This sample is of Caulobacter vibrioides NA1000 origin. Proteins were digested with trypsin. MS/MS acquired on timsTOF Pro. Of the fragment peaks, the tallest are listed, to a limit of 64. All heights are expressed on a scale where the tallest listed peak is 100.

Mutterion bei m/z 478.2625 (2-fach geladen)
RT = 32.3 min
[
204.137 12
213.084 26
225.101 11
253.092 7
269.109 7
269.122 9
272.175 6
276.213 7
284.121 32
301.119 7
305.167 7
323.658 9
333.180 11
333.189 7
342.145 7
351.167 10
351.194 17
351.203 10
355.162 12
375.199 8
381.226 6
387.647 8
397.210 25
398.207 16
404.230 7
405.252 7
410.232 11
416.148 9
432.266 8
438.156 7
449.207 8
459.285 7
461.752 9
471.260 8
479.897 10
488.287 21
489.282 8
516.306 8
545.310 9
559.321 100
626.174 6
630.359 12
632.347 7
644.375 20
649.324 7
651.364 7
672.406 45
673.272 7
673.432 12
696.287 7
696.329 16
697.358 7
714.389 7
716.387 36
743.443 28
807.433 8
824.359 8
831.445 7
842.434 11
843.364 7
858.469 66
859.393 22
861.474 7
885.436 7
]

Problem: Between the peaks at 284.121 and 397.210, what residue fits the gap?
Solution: Between the peaks lies a gap of 113.089, matching leucine or isoleucine (L/I), for which the residue mass is 113.084.

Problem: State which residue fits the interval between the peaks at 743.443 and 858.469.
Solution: Observed difference: 115.026. Matching residue: aspartate (D). Residue mass: 115.027.

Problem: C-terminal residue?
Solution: Arginine, written R.

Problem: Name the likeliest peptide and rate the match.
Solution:
  PDALALAER (confidence 98%)

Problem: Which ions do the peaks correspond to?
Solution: {"b2": 213.084, "b3": 284.121, "y3": 375.199, "b4": 397.210, "y4-17": 471.260, "y4": 488.287, "y5": 559.321, "y6": 672.406, "y7": 743.443, "y8": 858.469}

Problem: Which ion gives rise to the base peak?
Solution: The ion y5 gives the peak at m/z 559.321; it corresponds to the last 5 residues (ALAER), charge 1+.